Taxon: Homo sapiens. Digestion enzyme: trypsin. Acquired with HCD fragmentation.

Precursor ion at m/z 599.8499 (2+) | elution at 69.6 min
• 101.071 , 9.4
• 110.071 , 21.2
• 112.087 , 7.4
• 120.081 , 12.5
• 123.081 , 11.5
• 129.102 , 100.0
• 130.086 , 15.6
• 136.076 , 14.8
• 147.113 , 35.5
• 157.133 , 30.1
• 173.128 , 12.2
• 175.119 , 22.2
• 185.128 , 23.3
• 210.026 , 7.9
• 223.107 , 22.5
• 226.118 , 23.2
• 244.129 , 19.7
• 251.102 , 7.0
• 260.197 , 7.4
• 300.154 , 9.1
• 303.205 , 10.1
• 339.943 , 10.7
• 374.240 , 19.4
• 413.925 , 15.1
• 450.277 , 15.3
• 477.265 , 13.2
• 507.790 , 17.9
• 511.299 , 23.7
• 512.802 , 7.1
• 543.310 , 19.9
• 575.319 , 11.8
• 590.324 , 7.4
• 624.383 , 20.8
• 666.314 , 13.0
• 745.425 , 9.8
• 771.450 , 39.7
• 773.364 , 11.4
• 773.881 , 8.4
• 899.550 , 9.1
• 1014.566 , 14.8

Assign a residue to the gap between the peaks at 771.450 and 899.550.
The match is lysine (K): gap 128.100, residue mass 128.095.

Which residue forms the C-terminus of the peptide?
Residue: lysine (K).

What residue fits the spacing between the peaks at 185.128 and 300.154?
The gap comes to 115.026. The residue that fits is aspartate (D), residue mass 115.027.

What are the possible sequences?
LADKFIHAGVK
Certainty: 0.99

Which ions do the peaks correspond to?
147.113 y1; 303.205 y3; 374.240 y4; 511.299 y5; 624.383 y6; 771.450 y7; 899.550 y8; 450.277 y8++; 1014.566 y9; 507.790 y9++; 543.310 y10++; 185.128 b2; 300.154 b3; 575.319 b5; 477.265 b9++; 129.102 y1-H2O; 130.086 y1-NH3; 157.133 a2; 244.129 internal DK; 110.071 Imm-H; 120.081 Imm-F

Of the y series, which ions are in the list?
y1, y3, y4, y5, y6, y7, y8, y9 and y10.